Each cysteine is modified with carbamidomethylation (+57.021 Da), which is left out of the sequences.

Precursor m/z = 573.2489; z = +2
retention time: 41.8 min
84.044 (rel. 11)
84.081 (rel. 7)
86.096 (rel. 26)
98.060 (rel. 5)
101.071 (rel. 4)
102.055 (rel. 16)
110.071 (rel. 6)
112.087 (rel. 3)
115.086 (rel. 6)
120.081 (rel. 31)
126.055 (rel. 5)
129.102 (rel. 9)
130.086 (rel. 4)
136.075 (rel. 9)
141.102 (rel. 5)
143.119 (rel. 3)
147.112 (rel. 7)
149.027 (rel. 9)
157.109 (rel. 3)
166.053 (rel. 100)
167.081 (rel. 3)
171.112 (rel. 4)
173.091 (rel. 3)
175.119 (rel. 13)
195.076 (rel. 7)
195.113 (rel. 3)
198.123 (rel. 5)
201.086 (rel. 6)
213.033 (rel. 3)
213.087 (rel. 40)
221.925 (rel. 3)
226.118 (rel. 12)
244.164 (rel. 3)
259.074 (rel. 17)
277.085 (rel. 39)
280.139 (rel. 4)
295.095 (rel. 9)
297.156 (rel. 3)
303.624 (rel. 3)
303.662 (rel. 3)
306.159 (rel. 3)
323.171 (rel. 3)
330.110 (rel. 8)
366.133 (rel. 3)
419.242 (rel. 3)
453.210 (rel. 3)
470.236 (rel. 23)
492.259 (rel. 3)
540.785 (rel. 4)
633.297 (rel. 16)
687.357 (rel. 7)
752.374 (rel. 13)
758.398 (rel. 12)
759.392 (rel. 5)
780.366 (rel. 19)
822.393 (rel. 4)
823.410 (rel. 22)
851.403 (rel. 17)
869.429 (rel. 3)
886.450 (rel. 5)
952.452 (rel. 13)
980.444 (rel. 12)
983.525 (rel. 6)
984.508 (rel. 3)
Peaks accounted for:
y1 +M[Oxidation]	166.053
y2 +E	295.095
y3 +A	366.133
b4	470.236
b5 +Y	633.297
b6 +F	780.366
b7 +A	851.403
b8 +E	980.444
y2-H2O	277.085
b4-NH3	453.210
a6	752.374
a7	823.410
a8	952.452
internal-AE-CO	173.091
internal-AE	201.086
Imm-E-H2O	84.044
Imm-E	102.055
Imm-R-NH3	112.087
Imm-F	120.081
Imm-Y	136.075
Best match: RPTDYFAEM[Oxidation] (0.99)
PTMs: oxidation on M9; Molecular formula: C50H72N12O17S; Precursor mass error: -2.3 ppm; Intensity explained: 56%; Backbone bonds with an ion: 5 of 8; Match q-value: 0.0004; Neutral mass: 1144.483 Da; Specificity: one end was not made by the enzyme

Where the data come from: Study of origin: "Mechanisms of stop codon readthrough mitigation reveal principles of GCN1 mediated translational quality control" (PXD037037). Organisms in this study: Caenorhabditis elegans and Homo sapiens. The protease used was trypsin. Instrument: Q Exactive HF, HCD.